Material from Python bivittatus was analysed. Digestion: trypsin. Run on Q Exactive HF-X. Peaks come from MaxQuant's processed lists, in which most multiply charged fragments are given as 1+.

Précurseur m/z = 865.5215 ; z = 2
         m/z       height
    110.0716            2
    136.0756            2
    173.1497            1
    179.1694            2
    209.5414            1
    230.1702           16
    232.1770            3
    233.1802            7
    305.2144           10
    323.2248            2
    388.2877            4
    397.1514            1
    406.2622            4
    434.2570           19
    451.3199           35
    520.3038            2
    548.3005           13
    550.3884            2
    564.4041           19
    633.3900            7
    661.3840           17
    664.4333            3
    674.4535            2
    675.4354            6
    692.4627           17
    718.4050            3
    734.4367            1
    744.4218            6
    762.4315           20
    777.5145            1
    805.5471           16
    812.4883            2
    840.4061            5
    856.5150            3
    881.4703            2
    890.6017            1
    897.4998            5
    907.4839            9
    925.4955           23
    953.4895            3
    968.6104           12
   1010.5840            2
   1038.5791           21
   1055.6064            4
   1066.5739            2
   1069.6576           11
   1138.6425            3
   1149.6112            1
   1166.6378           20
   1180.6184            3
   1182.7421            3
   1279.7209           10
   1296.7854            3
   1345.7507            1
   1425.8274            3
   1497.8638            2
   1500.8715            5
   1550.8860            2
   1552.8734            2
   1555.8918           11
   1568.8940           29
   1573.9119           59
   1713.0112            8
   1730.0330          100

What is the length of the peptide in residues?
9 amino acid residues.

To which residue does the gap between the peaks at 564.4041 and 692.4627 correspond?
Measured gap 128.0586 versus residue mass 128.0586: a match to glutamine (Q).

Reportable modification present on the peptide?
Yes (a TMTpro tag on the N-terminus and a TMTpro tag on K9).

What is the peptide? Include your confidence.
[TMTpro]-ENLTYLQLK[TMTpro]
Confidence: confident, 99%

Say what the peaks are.
136.0756: Y immonium, 305.2144: tag ion, 406.2622: a1, 434.2570: b1, 451.3199: y1, 520.3038: a2, 548.3005: b2, 564.4041: y2, 633.3900: a3, 661.3840: b3, 674.4535: y3-H2O, 675.4354: y3-NH3, 692.4627: y3, 734.4367: a4, 744.4218: b4-H2O, 762.4315: b4, 805.5471: y4, 856.5150: precursor-H2O^2+, 897.4998: a5, 907.4839: b5-H2O, 925.4955: b5, 968.6104: y5, 1010.5840: a6, 1038.5791: b6, 1069.6576: y6, 1138.6425: a7, 1149.6112: b7-NH3, 1166.6378: b7, 1182.7421: y7, 1279.7209: b8, 1296.7854: y8, 1730.0330: precursor

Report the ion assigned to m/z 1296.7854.
Ion y8 is the peak at m/z 1296.7854: the last 8 residues (NLTYLQLK), charge 1+.

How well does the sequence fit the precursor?
Since the calculated m/z is 865.5208, the error works out to +0.8 ppm.

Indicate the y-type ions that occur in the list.
y1, y2, y3, y4, y5, y6, y7 and y8.